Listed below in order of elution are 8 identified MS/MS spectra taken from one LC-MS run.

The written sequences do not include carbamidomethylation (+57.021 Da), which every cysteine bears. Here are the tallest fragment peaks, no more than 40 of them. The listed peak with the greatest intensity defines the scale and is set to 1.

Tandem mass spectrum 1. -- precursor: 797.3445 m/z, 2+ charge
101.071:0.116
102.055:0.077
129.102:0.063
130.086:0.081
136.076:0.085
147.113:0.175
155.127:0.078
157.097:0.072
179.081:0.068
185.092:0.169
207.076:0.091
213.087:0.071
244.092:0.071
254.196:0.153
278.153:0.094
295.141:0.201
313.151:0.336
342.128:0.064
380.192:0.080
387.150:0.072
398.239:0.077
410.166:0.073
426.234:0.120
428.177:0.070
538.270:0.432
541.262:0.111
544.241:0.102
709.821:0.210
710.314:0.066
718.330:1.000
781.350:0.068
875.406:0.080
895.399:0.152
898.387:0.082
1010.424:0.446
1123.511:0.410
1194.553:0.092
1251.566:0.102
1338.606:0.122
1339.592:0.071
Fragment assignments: 147.113 y1 +K | 278.153 y2 +M | 538.270 y4 +PY | 781.350 y6 +NE | 895.399 y7 +N | 1010.424 y8 +D | 1123.511 y9 +I | 1251.566 y10 +Q | 1338.606 y11 +S | 718.330 y12++ +P | 129.102 y1-H2O | 130.086 y1-NH3 | 709.821 y12-NH3++ | 157.097 int(PS-CO) | 185.092 int(PS) | 244.092 int(NE) | 295.141 int(PSQ-H2O) | 313.151 int(PSQ) | 426.234 int(PSQI) | 541.262 int(PSQID) | 101.071 imm. Q | 102.055 imm. E | 136.076 imm. Y
Best candidate: (+43.01)-DPSQIDNNEPYMK, 0.99
Calculated mass: 1592.6777 Da
Bond coverage: 10 of 12

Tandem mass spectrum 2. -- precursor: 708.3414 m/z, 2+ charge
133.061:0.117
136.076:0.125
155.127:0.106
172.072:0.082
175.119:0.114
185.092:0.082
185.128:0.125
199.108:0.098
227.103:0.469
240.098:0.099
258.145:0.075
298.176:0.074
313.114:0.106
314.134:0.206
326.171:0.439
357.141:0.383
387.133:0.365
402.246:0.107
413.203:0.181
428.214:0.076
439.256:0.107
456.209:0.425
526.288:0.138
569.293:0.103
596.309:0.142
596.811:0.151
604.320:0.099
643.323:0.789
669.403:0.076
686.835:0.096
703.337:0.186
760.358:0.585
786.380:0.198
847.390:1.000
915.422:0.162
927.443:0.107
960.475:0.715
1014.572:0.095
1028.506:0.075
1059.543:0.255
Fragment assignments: 175.119 y1 +R | 402.246 y4 +GAV | 703.337 y7 +GED | 760.358 y8 +G | 847.390 y9 +S | 960.475 y10 +L | 1059.543 y11 +V | 643.323 y13++ +PE | 357.141 b3 +(+43.01)-SPE | 456.209 b4 +V | 569.293 b5 +L | 428.214 a4 | 199.108 int(PE-CO) | 227.103 int(PE) | 258.145 int(LSG) | 326.171 int(PEV) | 439.256 int(PEVL) | 526.288 int(PEVLS)
Best candidate: (+43.01)-SPEVLSGGEDGAVR, 0.99
Calculated mass: 1414.6688 Da
Bond coverage: 8 of 13

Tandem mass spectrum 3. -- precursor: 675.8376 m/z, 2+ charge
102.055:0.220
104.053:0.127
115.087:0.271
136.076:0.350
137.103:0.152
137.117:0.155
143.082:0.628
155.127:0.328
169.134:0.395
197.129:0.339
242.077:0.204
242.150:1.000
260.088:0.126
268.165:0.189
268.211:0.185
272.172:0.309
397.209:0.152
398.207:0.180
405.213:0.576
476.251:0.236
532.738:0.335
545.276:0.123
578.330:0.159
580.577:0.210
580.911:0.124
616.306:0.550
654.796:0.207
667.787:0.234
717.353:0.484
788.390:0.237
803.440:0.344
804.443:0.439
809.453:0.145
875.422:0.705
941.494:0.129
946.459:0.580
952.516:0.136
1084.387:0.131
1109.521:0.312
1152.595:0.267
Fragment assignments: 272.172 y2 +PR | 616.306 y6 | 717.353 y7 +T | 788.390 y8 +A | 875.422 y9 +S | 946.459 y10 +A | 1109.521 y11 +Y | 143.082 b1 +(+43.01)-V | 242.150 b2 +V | 405.213 b3 +Y | 476.251 b4 +A | 545.276 b5-H2O | 115.087 a1 | 102.055 imm. E | 136.076 imm. Y
Best candidate: (+43.01)-VVYASATGASEPR, 0.99
Calculated mass: 1349.6575 Da
Bond coverage: 8 of 12

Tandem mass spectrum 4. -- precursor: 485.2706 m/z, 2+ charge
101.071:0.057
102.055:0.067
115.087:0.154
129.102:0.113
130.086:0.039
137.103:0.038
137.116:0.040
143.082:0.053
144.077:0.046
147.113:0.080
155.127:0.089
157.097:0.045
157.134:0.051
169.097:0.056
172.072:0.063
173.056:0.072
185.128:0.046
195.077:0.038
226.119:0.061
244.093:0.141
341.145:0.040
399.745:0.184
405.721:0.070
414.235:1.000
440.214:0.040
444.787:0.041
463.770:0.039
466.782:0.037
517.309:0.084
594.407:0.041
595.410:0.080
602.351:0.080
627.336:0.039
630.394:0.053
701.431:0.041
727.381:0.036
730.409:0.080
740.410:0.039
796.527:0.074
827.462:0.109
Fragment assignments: 147.113 y1 +K | 602.351 y5 | 730.409 y6 +Q | 827.462 y7 +P | 414.235 y7++ | 143.082 b1 +(+43.01)-V | 129.102 y1-H2O | 130.086 y1-NH3 | 405.721 y7-NH3++ | 115.087 a1 | 226.119 int(PQ) | 244.093 int(QD) | 341.145 int(PQD) | 440.214 int(PQDV) | 101.071 imm. Q
Best candidate: (+43.01)-VPQDVLQK, 0.90
Calculated mass: 968.5291 Da
Bond coverage: 4 of 7

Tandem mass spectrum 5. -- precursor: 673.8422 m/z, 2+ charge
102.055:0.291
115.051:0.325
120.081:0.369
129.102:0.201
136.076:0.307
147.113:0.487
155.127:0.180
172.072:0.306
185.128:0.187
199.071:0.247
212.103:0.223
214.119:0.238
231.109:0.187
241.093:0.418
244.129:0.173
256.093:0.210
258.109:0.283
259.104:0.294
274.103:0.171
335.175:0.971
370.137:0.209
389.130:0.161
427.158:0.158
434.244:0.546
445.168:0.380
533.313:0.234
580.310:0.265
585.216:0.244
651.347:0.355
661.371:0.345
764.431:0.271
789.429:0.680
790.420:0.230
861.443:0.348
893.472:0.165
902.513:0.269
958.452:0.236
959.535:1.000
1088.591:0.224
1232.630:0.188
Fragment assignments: 147.113 y1 +K | 335.175 y3 +GM | 434.244 y4 +V | 533.313 y5 +V | 661.371 y6 +Q | 789.429 y7 +Q | 902.513 y8 +L | 959.535 y9 +G | 1232.630 y12 +GSE | 115.051 b1 +(+43.01)-A | 172.072 b2 +G | 259.104 b3 +S | 445.168 b5 +EG | 129.102 y1-H2O | 241.093 b3-H2O | 370.137 b4-H2O | 427.158 b5-H2O | 231.109 a3 | 256.093 int(GSE-H2O) | 274.103 int(GSE) | 102.055 imm. E
Best candidate: (+43.01)-AGSEGLQQVVGMK, 0.99
Calculated mass: 1345.6660 Da
Bond coverage: 11 of 12

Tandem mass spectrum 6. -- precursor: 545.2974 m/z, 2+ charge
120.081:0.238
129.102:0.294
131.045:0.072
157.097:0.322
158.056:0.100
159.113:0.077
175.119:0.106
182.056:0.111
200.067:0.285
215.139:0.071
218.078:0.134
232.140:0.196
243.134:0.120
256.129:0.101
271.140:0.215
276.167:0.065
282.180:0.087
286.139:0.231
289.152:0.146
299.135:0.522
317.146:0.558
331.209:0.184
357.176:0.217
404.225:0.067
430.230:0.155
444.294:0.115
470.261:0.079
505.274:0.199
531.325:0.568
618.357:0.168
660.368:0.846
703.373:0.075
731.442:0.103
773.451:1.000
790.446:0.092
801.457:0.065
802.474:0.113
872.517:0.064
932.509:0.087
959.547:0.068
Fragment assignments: 175.119 y1 +R | 232.140 y2 +G | 331.209 y3 +V | 444.294 y4 +L | 531.325 y5 +S | 660.368 y6 +E | 773.451 y7 +L | 872.517 y8 +V | 959.547 y9 +S | 131.045 b1 +(+43.01)-S | 218.078 b2 +S | 317.146 b3 +V | 430.230 b4 +L | 200.067 b2-H2O | 299.135 b3-H2O | 289.152 a3 | 129.102 int(VG-CO) | 157.097 int(VG) | 215.139 int(LE-CO) | 243.134 int(LE)
Best candidate: (+43.01)-SSVLESLVGR, 0.99
Calculated mass: 1088.5826 Da
Bond coverage: 9 of 9

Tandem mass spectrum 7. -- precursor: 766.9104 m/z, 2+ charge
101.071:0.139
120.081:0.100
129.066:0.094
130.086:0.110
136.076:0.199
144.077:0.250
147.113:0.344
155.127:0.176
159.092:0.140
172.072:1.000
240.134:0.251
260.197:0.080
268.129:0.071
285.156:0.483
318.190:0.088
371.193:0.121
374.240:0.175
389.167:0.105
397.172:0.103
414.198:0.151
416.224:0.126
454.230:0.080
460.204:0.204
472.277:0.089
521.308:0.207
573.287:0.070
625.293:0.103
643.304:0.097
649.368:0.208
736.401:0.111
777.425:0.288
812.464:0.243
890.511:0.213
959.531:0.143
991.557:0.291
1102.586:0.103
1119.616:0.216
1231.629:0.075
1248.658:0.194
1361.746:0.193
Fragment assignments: 147.113 y1 +K | 260.197 y2 +I | 374.240 y3 +N | 521.308 y4 +F | 649.368 y5 +Q | 777.425 y6 +Q | 890.511 y7 +L | 991.557 y8 +T | 1119.616 y9 +Q | 1248.658 y10 +E | 1361.746 y11 +L | 172.072 b1 +(+43.01)-Q | 285.156 b2 +L | 414.198 b3 +E | 643.304 b5 +QT | 130.086 y1-NH3 | 1102.586 y9-NH3 | 1231.629 y10-NH3 | 268.129 b2-NH3 | 397.172 b3-NH3 | 625.293 b5-H2O | 144.077 a1 | 371.193 int(LEQ) | 101.071 imm. Q | 120.081 imm. F
Best candidate: (+43.01)-QLEQTLQQFNIK, 0.99
Calculated mass: 1531.7995 Da
Bond coverage: 11 of 11

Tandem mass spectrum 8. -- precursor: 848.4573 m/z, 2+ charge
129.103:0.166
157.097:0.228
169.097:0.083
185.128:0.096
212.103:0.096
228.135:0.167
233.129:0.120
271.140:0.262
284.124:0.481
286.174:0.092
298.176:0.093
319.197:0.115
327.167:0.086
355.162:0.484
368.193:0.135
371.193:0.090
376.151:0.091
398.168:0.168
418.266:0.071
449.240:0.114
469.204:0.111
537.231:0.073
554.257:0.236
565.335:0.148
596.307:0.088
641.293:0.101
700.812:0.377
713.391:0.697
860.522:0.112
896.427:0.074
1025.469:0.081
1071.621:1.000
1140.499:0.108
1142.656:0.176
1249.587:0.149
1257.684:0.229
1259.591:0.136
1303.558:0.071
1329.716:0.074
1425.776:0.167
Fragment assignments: 319.197 y3 +ATK | 418.266 y4 +V | 565.335 y5 +F | 860.522 y8 +PVV | 1071.621 y10 +PN | 1142.656 y11 +A | 1257.684 y12 +D | 1425.776 y14 +PA | 713.391 y14++ | 157.097 b1 +(+43.01)-L | 271.140 b2 +N | 368.193 b3 +P | 554.257 b5 +AD | 537.231 b5-NH3 | 129.103 a1 | 169.097 int(PA) | 212.103 int(NP) | 284.124 int(PAD) | 355.162 int(PADA) | 398.168 int(NPAD)
Best candidate: (+43.01)-LNPADAPNPVVFVATK, 0.99
Calculated mass: 1694.8992 Da
Bond coverage: 10 of 15

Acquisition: The analysed material came from Homo sapiens. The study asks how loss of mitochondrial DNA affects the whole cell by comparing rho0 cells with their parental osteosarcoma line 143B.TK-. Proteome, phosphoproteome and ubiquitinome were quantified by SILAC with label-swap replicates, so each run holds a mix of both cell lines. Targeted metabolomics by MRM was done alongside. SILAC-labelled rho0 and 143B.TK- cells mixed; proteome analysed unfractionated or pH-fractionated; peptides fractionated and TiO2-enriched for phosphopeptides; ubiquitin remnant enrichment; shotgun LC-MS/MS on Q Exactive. Protein digestion was performed with trypsin. Fragmentation = HCD.